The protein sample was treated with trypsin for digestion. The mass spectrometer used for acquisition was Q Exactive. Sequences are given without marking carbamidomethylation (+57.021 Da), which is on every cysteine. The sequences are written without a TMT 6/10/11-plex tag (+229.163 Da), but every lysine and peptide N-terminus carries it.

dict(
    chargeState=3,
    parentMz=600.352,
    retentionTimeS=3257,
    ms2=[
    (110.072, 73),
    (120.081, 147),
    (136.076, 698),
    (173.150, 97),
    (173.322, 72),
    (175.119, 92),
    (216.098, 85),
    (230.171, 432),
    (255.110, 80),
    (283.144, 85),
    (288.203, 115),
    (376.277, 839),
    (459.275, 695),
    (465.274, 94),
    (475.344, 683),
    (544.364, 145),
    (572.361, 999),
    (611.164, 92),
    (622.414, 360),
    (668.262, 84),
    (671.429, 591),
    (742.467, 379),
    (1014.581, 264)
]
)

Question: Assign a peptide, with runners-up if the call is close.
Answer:
1. TQLVAGTNYFVK - confident, 99%

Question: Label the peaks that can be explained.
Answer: 572.361 (b3), 376.277 (y1), 136.076 (immonium Y), 459.275 (b2), 475.344 (y2), 671.429 (b4), 230.171 (whole tag), 742.467 (b5), 622.414 (y3), 1014.581 (b8), 120.081 (immonium F), 544.364 (a3), 216.098 (internal-TN)

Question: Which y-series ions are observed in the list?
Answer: y1, y2 and y3.

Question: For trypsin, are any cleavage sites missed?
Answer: Missed sites: 0.

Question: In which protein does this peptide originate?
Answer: Cystatin-B (cst14a.2, A7MCL7), residues 47 to 58.